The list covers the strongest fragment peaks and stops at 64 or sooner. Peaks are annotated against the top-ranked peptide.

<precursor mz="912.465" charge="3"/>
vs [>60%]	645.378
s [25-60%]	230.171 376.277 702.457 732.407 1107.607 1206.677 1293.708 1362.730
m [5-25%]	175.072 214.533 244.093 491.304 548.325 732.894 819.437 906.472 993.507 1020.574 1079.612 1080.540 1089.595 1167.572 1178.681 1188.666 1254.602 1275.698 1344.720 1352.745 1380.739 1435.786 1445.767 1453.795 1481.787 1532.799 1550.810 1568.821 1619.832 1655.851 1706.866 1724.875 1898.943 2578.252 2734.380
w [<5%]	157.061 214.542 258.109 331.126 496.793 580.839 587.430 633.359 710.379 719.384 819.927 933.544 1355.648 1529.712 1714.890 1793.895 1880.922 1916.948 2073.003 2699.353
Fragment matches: [(376.28, "y1"), (491.30, "y2"), (548.33, "y3"), (645.38, "y4"), (732.41, "y5"), (819.44, "y6"), (906.47, "y7"), (993.51, "y8"), (1080.54, "y9"), (1167.57, "y10"), (1254.60, "y11"), (1355.65, "y12"), (1529.71, "y14"), (587.43, "b1"), (702.46, "b2"), (933.54, "b5"), (1020.57, "b6"), (1107.61, "b7"), (1206.68, "b8"), (1293.71, "b9"), (1380.74, "b10"), (1481.79, "b11"), (1568.82, "b12"), (1655.85, "b13"), (1916.95, "b16"), (1089.60, "b7-H2O"), (1188.67, "b8-H2O"), (1275.70, "b9-H2O"), (1362.73, "b10-H2O"), (1550.81, "b12-H2O"), (1724.88, "b14-H2O"), (1898.94, "b16-H2O"), (2073.00, "b18-H2O"), (1079.61, "a7"), (1178.68, "a8"), (1352.75, "a10"), (1453.80, "a11"), (157.06, "int SS-H2O"), (175.07, "int SS"), (230.17, "intact tag")]
Likeliest peptide: (+229.16)-K(+229.16)DSGSSSVSSTSSSSSSSPGDK(+229.16) - 0.99
Formula: C101[13C]12H190N27[15N]3O47
Matched intensity: 87%
Cleavages seen: 19 of 21
Precursor neutral mass: 2734.373 Da
Stretches of unproven order: S3-S5

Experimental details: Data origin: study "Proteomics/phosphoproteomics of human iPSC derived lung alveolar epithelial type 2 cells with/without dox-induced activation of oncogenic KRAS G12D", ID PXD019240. Sample: Homo sapiens. Recorded for this sample: strain: iPSC line with NKX2-1 GFP and SFTPC tdTomato reporters; material: iPSC-derived alveolar epithelial type 2 cells; genotype: doxycycline-inducible KRAS G12D in AAVS1; extract: whole proteome; tmt mix: doxycycline vs vehicle. The digest was prepared with trypsin. Spectrometer: Q Exactive HF-X. Where isotope peaks gave a fragment's charge, it was converted to its singly charged m/z.